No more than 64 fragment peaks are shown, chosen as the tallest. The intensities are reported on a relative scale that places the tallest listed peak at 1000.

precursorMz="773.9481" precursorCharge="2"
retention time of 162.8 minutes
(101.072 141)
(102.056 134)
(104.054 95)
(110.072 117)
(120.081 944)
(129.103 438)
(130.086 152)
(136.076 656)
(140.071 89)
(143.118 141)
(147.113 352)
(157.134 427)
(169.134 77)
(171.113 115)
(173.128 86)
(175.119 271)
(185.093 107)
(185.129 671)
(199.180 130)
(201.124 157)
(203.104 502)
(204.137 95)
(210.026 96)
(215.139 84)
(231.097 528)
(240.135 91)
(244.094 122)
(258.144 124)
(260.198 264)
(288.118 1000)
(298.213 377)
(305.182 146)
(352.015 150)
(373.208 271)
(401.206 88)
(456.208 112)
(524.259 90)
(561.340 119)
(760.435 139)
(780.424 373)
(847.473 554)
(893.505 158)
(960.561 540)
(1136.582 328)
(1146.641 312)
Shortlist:
- ALLLNELGGFTITGK, probability 50%
- ALLLNELGGFTLTGK, probability 50%
I/L variants: identical fragment masses.
Peak identities, assuming the first:
(101.072 141) "?"
(102.056 134) "immonium E"
(104.054 95) "?"
(110.072 117) "?"
(120.081 944) "immonium F"
(129.103 438) "y1-H2O"
(130.086 152) "y1-NH3"
(136.076 656) "?"
(140.071 89) "?"
(143.118 141) "?"
(147.113 352) "y1"
(157.134 427) "a2"
(169.134 77) "?"
(171.113 115) "?"
(173.128 86) "?"
(175.119 271) "?"
(185.093 107) "?"
(185.129 671) "b2"
(199.180 130) "?"
(201.124 157) "?"
(203.104 502) "?"
(204.137 95) "y2"
(210.026 96) "?"
(215.139 84) "?"
(231.097 528) "?"
(240.135 91) "?"
(244.094 122) "?"
(258.144 124) "?"
(260.198 264) "?"
(288.118 1000) "?"
(298.213 377) "b3"
(305.182 146) "y3"
(352.015 150) "?"
(373.208 271) "int. TITG"
(401.206 88) "?"
(456.208 112) "?"
(524.259 90) "?"
(561.340 119) "?"
(760.435 139) "?"
(780.424 373) "y8"
(847.473 554) "?"
(893.505 158) "y9"
(960.561 540) "?"
(1136.582 328) "y11"
(1146.641 312) "?"

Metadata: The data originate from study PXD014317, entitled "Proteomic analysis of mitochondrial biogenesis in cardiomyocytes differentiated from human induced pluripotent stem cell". Organisms in this study: Homo sapiens and Mus musculus. Sample details: material: iPSC-derived cardiomyocytes; time: day 39 of differentiation; extract: mitochondria-enriched protein extract. Enzyme: trypsin. For these measurements the instrument was Q Exactive.